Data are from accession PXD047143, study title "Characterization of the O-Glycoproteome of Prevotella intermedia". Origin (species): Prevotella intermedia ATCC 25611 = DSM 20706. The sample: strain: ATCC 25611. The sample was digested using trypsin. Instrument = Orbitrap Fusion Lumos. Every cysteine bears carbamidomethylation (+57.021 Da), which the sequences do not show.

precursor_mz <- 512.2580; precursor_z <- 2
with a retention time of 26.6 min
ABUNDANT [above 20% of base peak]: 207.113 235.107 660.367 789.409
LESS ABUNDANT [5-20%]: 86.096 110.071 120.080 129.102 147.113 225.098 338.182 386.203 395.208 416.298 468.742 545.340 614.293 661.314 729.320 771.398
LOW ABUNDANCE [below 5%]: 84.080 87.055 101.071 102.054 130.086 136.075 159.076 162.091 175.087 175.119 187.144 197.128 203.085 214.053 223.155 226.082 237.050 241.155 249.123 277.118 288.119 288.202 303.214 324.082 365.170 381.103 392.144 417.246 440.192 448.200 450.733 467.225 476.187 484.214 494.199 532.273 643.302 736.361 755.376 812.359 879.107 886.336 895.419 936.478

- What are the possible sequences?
  SFEDELRK, 0.99

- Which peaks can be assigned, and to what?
  imm. K-NH3	84.080
imm. L/I	86.096
imm. E	102.054
imm. F	120.080
y1-H2O+	129.102
y1-NH3+	130.086
y1+	147.113
a2+	207.113
b2+	235.107
internal FE-CO	249.123
internal FE	277.118
y2+	303.214
y6-H2O++	386.203
internal FED	392.144
y6++	395.208
y3+	416.298
y7++	468.742
y4+	545.340
y5+	660.367
y6-H2O+	771.398
y6+	789.409
y7+	936.478